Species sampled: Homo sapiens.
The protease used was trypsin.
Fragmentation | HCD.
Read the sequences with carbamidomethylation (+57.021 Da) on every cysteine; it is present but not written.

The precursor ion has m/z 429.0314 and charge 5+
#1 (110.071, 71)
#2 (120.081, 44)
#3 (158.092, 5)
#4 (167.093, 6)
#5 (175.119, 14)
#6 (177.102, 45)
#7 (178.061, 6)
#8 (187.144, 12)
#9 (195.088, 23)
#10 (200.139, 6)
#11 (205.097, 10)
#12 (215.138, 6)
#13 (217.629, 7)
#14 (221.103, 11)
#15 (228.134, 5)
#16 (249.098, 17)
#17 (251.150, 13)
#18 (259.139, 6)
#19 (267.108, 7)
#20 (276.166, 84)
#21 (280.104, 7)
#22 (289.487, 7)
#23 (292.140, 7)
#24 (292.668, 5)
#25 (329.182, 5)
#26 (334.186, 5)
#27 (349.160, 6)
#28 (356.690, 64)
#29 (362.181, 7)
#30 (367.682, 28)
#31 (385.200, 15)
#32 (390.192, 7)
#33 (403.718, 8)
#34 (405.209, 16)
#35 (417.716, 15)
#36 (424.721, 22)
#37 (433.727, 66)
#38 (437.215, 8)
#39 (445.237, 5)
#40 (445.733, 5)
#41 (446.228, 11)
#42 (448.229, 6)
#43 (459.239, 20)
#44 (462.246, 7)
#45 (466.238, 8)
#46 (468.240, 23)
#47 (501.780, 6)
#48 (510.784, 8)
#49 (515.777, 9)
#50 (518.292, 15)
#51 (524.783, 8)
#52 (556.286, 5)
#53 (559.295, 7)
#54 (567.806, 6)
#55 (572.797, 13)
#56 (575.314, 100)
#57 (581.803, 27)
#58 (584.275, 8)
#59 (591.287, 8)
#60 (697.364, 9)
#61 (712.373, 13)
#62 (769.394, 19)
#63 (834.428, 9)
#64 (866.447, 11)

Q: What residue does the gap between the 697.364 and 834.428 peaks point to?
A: The observed gap, 137.064, agrees with the residue mass of histidine (H), 137.059.

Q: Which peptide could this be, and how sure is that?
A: GFQ(deam)HLLHTLNLPGHGLETR 99%

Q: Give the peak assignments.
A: y1 at 175.12, y2 at 276.17, y3 at 405.21, y4 at 518.29, y5 at 575.31, y6 at 712.37, y6 2+ at 356.69, y7 at 769.39, y7 2+ at 385.20, y8 at 866.45, y8 2+ at 433.73, y8 3+ at 289.49, b2 at 205.10, b6 at 697.36, b7 at 834.43, b7 2+ at 417.72, b8 2+ at 468.24, b9 2+ at 524.78, b10 2+ at 581.80, y1-NH3 at 158.09, y2-NH3 at 259.14, y8-H2O 2+ at 424.72, b8-H2O 2+ at 459.24, b9-H2O 2+ at 515.78, b10-H2O 2+ at 572.80, a2 at 177.10, GH-CO internal at 167.09, TL-CO internal at 187.14, GH internal at 195.09, LN-CO internal at 200.14, TL internal at 215.14, LN internal at 228.13, HL internal at 251.15, Q(deam)H internal at 267.11, PGH internal at 292.14, TLN internal at 329.18, PGHG internal at 349.16, HGLE internal at 437.22, PGHGL internal at 462.25, HTLN internal at 466.24, PGHGLE internal at 591.29, immonium H at 110.07, immonium F at 120.08